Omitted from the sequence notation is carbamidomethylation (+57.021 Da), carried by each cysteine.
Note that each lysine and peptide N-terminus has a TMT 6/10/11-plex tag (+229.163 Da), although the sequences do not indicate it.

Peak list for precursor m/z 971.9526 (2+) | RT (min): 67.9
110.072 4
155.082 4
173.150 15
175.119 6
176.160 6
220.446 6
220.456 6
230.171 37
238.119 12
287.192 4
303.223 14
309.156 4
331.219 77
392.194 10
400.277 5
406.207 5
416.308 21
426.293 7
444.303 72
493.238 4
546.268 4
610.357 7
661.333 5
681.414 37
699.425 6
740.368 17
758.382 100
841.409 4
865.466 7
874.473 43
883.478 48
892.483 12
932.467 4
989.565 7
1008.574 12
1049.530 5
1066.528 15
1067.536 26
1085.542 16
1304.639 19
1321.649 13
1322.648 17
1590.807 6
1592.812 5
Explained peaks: [(155.082, "internal PG"), (175.119, "y1+"), (230.171, "intact tag"), (303.223, "a1+"), (331.219, "b1+"), (406.207, "y4+"), (416.308, "a2+"), (426.293, "b2-H2O+"), (444.303, "b2+"), (493.238, "y5+"), (546.268, "y6-H2O+"), (661.333, "y7+"), (681.414, "b5-H3PO4+"), (740.368, "y8-H2O+"), (758.382, "y8+"), (1066.528, "y12-H3PO4+")]
Leading candidate: TLPGT[Phospho]PGAT[Phospho]PPASGSSR
Est. probability: 99%
Competing matches: n/a
Mods: phosphorylation on T5 and phosphorylation on T9 | Chemical formula: C73[13C]4H130N21[15N]O32P2 | Calculated mass: 1941.8801 Da | Error: +5.4 ppm | Share of listed intensity explained: 56% | Bond coverage: 7 of 16 | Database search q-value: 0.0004 | Protein: Dystrophia myotonica WD repeat-containing protein (Dmwd, Q08274) | Position in protein: 453-469 | Protein's organism: Mus musculus | Measured neutral mass: 1941.891 Da | Order not shown by the fragments: P3-T9, P11-A12, G14-S16

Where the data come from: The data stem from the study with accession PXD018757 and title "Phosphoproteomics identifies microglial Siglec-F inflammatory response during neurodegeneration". The analysed material came from Mus musculus. Sample conditions: method: TMT labelled, phosphopeptide enrichment, LC-MS/MS. For digestion, trypsin was used. Fragmentation = HCD.